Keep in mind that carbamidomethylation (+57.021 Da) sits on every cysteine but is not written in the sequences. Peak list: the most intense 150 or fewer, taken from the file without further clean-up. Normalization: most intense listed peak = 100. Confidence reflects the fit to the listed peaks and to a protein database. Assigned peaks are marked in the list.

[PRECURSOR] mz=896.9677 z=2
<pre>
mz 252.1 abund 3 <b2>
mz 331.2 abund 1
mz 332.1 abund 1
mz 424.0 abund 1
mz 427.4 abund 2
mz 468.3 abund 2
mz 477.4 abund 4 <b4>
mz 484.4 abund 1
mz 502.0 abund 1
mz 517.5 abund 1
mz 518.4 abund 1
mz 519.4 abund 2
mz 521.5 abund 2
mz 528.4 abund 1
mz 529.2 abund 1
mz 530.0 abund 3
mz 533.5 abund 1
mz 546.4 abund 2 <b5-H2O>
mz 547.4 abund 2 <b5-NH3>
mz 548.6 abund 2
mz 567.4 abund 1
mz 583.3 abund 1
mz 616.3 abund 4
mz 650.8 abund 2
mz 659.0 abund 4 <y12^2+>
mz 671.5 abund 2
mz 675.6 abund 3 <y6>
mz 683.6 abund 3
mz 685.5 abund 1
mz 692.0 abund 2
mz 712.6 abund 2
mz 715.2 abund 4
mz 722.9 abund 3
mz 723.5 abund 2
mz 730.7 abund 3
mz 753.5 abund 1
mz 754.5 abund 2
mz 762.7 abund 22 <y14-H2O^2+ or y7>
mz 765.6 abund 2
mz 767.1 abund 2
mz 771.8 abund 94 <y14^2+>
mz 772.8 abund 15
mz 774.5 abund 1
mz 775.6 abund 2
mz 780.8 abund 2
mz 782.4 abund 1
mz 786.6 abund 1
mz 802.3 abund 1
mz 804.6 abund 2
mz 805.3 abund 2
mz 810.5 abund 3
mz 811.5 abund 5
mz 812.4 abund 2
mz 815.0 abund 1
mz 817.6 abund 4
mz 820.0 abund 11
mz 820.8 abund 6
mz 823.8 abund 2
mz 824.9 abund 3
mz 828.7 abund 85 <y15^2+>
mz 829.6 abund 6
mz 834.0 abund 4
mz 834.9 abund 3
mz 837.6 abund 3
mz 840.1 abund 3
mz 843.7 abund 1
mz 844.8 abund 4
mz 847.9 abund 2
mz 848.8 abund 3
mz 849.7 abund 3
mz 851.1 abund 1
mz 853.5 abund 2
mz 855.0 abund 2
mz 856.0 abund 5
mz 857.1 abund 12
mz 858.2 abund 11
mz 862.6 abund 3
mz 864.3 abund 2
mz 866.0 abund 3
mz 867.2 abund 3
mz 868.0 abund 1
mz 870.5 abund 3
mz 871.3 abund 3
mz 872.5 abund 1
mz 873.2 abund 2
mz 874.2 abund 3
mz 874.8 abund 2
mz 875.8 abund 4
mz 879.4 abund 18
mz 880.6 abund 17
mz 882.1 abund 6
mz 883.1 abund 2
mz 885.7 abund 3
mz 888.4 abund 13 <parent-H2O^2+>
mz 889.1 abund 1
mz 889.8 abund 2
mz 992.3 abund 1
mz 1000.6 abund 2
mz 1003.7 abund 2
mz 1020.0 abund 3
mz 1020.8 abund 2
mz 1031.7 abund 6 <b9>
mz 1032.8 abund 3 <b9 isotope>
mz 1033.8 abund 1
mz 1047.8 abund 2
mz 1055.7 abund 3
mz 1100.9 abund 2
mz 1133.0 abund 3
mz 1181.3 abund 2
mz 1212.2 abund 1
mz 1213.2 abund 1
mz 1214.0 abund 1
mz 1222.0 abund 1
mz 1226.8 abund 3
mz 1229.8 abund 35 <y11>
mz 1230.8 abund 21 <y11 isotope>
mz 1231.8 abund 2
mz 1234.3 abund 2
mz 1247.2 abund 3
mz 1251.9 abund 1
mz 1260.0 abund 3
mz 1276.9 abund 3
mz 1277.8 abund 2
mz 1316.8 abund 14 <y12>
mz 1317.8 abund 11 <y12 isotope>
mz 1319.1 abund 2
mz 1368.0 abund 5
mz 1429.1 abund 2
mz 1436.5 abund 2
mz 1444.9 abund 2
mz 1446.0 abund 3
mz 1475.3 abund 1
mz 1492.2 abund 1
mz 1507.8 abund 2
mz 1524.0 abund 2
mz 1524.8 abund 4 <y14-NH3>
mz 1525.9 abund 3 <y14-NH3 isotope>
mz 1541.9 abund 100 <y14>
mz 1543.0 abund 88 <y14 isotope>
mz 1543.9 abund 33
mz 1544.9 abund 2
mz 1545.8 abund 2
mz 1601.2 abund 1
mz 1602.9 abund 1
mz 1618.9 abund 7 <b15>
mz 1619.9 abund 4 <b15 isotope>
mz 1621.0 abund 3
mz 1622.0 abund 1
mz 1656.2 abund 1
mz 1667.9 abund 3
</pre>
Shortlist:
1. HNPQSPLQESSATLKR (0.99)
Formula: C75H125N25O26
Explained intensity: 58%
Cleavages seen: 7 of 15
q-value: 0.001
From protein: Protein deacetylase HDAC6 (Hdac6, Q9Z2V5)
Position in protein: 17-32
Species: Mus musculus
Residues the ladder does not order: P3-Q4, P6-E9, S11-K15

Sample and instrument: Organism of origin: Mus musculus. The sample: strain: Neuro2A; material: cells; extract: anti-FLAG immunoprecipitate, SDS-PAGE. Digest: trypsin. Tandem mass spectra were obtained on LTQ Orbitrap. Low-resolution MS/MS; allow 0.5 m/z on fragment masses.